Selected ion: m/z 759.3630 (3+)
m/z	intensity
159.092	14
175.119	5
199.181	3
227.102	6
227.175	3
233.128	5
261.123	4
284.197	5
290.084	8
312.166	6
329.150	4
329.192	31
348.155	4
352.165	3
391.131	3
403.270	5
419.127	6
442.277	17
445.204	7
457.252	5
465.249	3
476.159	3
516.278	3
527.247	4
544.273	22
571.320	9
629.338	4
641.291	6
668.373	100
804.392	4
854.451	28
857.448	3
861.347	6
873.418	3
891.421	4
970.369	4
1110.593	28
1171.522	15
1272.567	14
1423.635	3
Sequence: C(+39.99)WPSEVNNPVPGVVETAPANR, 0.35
Neutral mass: 2275.067 Da
Fragment assignments: y11+ 1110.593; Imm-W 159.092; y1+ 175.119; y4+ 457.252; y6+ 629.338; b8+ 970.369; y8+ 857.448

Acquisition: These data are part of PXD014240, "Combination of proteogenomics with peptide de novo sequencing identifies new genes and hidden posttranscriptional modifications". Sample: Sordaria macrospora. Sample details: strain: R19027 (wild type); genotype: wild type; genome: PRJNA391581; material: mycelium; time: 7 days; medium: BMM liquid medium; method: trypsin digestion, pH 8. The digest was prepared with trypsin.